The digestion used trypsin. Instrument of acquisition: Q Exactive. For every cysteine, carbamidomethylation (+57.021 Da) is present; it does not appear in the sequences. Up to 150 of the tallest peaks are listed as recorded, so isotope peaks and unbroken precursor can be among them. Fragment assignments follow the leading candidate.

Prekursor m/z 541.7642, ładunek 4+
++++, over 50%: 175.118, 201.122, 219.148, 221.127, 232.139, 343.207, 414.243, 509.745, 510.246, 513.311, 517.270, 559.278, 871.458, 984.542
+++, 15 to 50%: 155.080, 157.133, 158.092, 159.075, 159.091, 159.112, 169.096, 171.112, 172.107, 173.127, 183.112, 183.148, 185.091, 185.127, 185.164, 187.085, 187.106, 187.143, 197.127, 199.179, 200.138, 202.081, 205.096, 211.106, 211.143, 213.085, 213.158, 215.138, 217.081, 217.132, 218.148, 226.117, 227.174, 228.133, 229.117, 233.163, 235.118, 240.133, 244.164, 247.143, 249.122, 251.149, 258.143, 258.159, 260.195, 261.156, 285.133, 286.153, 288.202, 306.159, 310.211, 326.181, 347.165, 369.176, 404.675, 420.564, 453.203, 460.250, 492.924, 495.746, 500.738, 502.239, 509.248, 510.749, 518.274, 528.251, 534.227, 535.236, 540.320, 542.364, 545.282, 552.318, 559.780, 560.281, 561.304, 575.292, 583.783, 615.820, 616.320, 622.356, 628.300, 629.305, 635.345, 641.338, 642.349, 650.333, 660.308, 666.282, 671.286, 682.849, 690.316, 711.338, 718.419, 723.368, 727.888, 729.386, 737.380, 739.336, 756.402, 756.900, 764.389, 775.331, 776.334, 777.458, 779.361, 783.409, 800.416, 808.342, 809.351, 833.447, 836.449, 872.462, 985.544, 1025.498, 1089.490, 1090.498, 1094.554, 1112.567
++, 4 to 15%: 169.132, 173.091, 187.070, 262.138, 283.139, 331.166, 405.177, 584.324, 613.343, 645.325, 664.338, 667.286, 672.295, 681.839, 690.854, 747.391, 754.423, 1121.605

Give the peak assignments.
175.12	y1
232.14	y2
347.17	y3
460.25	y4
517.27	y5
645.33	y6
534.23	b4
671.29	b5
808.34	b6
404.68	b6^2
453.20	b7^2
509.75	b8^2
559.28	b9^2
615.82	b10^2
158.09	y1-17
628.30	y6-17
500.74	b8-18^2
310.21	int PLV
405.18	b6^2 13C
510.25	b8^2 13C
510.75	b8^2 13C2
518.27	y5 13C
559.78	b9^2 13C
560.28	b9^2 13C2
616.32	b10^2 13C
629.31	y6-17 13C
672.30	b5 13C
809.35	b6 13C

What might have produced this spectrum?
DRFDHHPLVLCEQGLDGR
Assignment confidence: 0.99
Next best: none
Likely interfering peptide: VWFVSNIDGTHM[Oxidation]AK [z=3] - y2 218.15, b2 286.15, y4 502.24, y6 660.31, y7 775.33, y10 1089.49